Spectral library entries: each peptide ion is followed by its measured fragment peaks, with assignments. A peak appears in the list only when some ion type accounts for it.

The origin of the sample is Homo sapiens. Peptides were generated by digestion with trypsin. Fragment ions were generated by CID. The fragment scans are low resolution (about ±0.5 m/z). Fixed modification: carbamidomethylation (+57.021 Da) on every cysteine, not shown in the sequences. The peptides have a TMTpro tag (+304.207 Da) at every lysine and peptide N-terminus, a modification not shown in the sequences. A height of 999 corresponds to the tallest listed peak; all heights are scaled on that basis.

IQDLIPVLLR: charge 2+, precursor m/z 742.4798
390.3 (144) "a1"
418.3 (307) "b1"
500.3 (270) "y4"
546.4 (194) "b2"
580.4 (302) "y5-NH3"
581.3 (94) "y5-NH3 M+1"
597.4 (461) "y5"
598.5 (101) "y5 M+1"
661.4 (865) "b3"
662.3 (135) "b3 M+1"
710.5 (191) "y6"
711.3 (97) "y6 M+1"
733.4 (404) "precursor-H2O^2+"
774.5 (295) "b4"
823.6 (999) "y7"
824.6 (218) "y7 M+1"
887.6 (661) "b5"
888.5 (111) "b5 M+1"
938.7 (176) "y8"
1066.7 (542) "y9"
1067.6 (120) "y9 M+1"
Probability: 0.99

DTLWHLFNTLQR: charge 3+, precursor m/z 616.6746
416.3 (42) "y3"
420.3 (256) "b1"
421.3 (52) "b1 M+1"
479.3 (902) "b5^2+"
514.9 (287) "y8^2+"
517.4 (102) "y4"
521.4 (73) "b2"
535.8 (411) "b6^2+"
606.4 (52) "a3"
607.9 (92) "y9^2+"
609.4 (70) "b7^2+"
631.4 (265) "y5"
632.4 (105) "y5 M+1"
634.4 (388) "b3"
635.4 (111) "b3 M+1"
666.4 (70) "b8^2+"
714.9 (143) "y11^2+"
761.5 (73) "y6-NH3"
778.5 (999) "y6"
779.5 (564) "y6 M+1"
792.5 (78) "a4"
820.5 (722) "b4"
821.5 (352) "b4 M+1"
837.5 (44) "b11^2+"
891.6 (617) "y7"
892.5 (433) "y7 M+1"
1028.6 (119) "y8"
1029.6 (97) "y8 M+1"
Probability: 0.99

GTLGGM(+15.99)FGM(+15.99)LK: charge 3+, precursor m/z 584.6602
356.3 (73) "y3^2+"
362.3 (26) "b1"
384.8 (93) "y4^2+"
419.3 (104) "b6^2+"
451.3 (999) "y1"
452.3 (110) "y1 M+1"
458.2 (198) "y5^2+"
492.7 (119) "b7^2+"
521.3 (439) "b8^2+"
548.3 (36) "a3"
560.3 (27) "y7^2+"
564.4 (502) "y2"
565.4 (237) "y2 M+1"
576.3 (120) "b3"
578.7 (126) "precursor-H2O^3+"
594.8 (527) "b9^2+"
633.3 (27) "b4"
651.3 (403) "b10^2+"
690.4 (44) "b5"
711.5 (123) "y3"
768.5 (104) "y4"
769.4 (36) "y4 M+1"
837.5 (196) "b6"
838.4 (64) "b6 M+1"
915.5 (34) "y5"
984.5 (118) "b7"
1041.6 (81) "b8"
1042.6 (24) "b8 M+1"
Probability: 0.99

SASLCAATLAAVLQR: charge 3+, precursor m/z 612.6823
175.2 (18) "y1"
286.2 (26) "y2-NH3"
303.2 (212) "y2"
416.3 (237) "y3"
417.2 (44) "y3 M+1"
483.3 (96) "b7^2+"
515.4 (263) "y4"
516.3 (62) "y4 M+1"
524.8 (231) "b8-H2O^2+"
533.8 (140) "b8^2+"
581.5 (999) "b9-H2O^2+"
586.4 (291) "y5"
616.8 (27) "b10-H2O^2+"
625.9 (343) "b10^2+"
640.4 (28) "y6-NH3"
657.4 (360) "y6"
658.4 (93) "y6 M+1"
661.3 (386) "b11^2+"
663.4 (37) "b4"
710.9 (523) "b12^2+"
767.5 (270) "b13^2+"
770.5 (50) "y7"
771.5 (28) "y7 M+1"
871.6 (53) "y8"
872.5 (18) "y8 M+1"
894.5 (27) "b6"
942.6 (18) "y9"
965.5 (27) "b7"
1048.6 (28) "b8-H2O"
Probability: 0.99